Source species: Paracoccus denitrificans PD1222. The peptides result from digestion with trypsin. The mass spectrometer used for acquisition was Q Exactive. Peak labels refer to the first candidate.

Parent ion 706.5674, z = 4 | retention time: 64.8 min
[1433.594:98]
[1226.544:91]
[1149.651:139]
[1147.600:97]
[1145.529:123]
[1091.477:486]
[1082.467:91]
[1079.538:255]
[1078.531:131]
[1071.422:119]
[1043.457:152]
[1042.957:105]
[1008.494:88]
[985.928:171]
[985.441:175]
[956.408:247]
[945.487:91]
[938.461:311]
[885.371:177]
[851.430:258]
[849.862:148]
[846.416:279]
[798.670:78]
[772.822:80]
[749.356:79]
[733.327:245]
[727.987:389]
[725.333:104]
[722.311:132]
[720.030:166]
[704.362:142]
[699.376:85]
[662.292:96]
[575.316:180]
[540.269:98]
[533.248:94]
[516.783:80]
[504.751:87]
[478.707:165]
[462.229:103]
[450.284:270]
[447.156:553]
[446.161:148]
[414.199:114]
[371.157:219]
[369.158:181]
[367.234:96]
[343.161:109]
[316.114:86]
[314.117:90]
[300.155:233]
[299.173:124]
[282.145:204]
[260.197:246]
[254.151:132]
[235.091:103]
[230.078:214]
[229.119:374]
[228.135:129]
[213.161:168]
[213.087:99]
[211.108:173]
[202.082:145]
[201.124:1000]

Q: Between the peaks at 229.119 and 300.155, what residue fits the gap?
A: Delta = 71.036; match: alanine (A) (residue mass 71.037).

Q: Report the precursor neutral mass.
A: 2822.240 Da, found by subtracting 1.00728 from the m/z and multiplying the difference by 4.

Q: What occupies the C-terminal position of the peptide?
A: K (lysine).

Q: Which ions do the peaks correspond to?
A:
201.124 → a_2
202.082 → int(ND-CO)
211.108 → b_2-H2O
213.087 → int(DP)
228.135 → int(LN)
229.119 → b_2
230.078 → int(ND)
282.145 → b_3-H2O
299.173 → int(ALN)
300.155 → b_3
343.161 → int(LND)
371.157 → int(PDGT)
414.199 → int(ALND)
450.284 → y_3
478.707 → y_7++
725.333 → y_5
727.987 → y_18+++
772.822 → y_12-NH3++
849.862 → y_13++
885.371 → y_6
956.408 → y_7
985.441 → y_16++
1042.957 → y_17++
1043.457 → y_17++ 13C
1071.422 → y_8
1082.467 → y_18-H2O++
1091.477 → y_18++
1433.594 → y_11

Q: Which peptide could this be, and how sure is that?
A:
1. EVALNDPDGTLHQFNTDAC(+57.02)C(+57.02)DFRK	0.99

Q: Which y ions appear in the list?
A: y3, y5, y6, y7, y8, y11, y13, y16, y17 and y18.

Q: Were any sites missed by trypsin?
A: After R23; 1 in total.